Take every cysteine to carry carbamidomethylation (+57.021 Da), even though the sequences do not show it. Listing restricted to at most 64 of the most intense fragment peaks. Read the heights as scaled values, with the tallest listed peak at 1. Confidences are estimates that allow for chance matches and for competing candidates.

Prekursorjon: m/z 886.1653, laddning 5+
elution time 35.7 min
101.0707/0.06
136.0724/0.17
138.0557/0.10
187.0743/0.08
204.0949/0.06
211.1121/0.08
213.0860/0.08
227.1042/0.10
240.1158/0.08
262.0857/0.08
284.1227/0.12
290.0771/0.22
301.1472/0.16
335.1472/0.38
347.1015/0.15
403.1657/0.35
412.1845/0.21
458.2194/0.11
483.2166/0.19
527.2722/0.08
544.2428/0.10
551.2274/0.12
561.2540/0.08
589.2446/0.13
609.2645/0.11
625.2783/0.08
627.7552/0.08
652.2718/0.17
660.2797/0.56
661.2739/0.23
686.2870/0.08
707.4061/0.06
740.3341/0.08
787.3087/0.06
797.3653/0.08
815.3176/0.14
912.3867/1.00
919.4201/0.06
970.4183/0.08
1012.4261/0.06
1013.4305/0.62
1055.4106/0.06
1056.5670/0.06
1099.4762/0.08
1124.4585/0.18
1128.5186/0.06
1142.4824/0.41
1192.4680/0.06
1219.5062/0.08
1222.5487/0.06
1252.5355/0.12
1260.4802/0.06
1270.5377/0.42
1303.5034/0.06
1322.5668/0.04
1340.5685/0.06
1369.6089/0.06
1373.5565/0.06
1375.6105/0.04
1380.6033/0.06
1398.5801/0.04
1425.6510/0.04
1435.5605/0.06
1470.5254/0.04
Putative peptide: CELWAPEGQASGVGNSCDSHFATYSCGEVQETPYTTDCR (very likely, 90%)
Modified residues: only the fixed ones
Error: -1.0 ppm
Backbone bonds with an ion: 12 of 38
Protein: TSGP4 (M9W8K9)
Residues: 136-174
Organism: Ornithodoros moubata
Measured neutral mass: 4425.790 Da
Ions assigned: [(335.1472, "y2"), (551.2274, "y4"), (652.2718, "y5"), (912.3867, "y7"), (1013.4305, "y8"), (1270.5377, "y10"), (1369.6089, "y11"), (290.0771, "b2"), (403.1657, "b3"), (589.2446, "b4"), (660.2797, "b5"), (1142.4824, "b10"), (1124.4585, "y9-H2O"), (1252.5355, "y10-H2O"), (262.0857, "a2"), (227.1042, "internal PE"), (284.1227, "internal PEG"), (347.1015, "internal CGE"), (412.1845, "internal PEGQ"), (483.2166, "internal PEGQA"), (101.0707, "imm. Q")]

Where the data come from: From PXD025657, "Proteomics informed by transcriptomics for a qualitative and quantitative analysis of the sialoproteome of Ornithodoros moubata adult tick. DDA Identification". Sample species: Ornithodoros moubata. Sample details: material: saliva; time: adult. Digestion enzyme: trypsin. The data come from TripleTOF 6600.